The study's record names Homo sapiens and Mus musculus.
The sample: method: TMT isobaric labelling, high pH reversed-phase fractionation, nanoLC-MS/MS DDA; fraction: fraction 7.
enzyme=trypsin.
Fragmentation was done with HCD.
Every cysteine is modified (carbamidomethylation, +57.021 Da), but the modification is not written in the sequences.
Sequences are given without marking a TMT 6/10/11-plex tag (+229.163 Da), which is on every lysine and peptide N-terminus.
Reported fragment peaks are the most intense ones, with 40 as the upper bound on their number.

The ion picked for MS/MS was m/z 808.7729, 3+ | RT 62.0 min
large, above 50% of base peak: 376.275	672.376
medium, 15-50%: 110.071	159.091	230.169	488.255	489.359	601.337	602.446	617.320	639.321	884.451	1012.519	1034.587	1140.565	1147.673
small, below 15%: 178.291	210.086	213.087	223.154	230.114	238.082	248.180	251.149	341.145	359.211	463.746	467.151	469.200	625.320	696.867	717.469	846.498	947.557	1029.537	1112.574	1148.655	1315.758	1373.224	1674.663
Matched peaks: 376.275 = y1 +K; 489.359 = y2 +I; 602.446 = y3 +L; 717.469 = y4 +D; 846.498 = y5 +E; 947.557 = y6 +T; 1034.587 = y7 +S; 1147.673 = y8 +L; 359.211 = b1 +E; 488.255 = b2 +E; 601.337 = b3 +L; 672.376 = b4 +A; 884.451 = b6 +PD; 1012.519 = b7 +Q; 1140.565 = b8 +Q; 639.321 = b9++ +H; 1112.574 = a8; 213.087 = int(PD); 223.154 = int(HL-CO); 251.149 = int(HL); 341.145 = int(PDQ); 469.200 = int(PDQQ); 110.071 = imm(H); 230.169 = cleaved tag
Possible peptides:
#1 EELAPDQQHLSTEDLIK | 99%
Chemical formula: C100[13C]8H176N24[15N]2O36
Calculated mass: 2423.2950 Da
Mass error: +0.8 ppm
Explained intensity: 80%
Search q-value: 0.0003
Residues the ladder does not order: P5-D6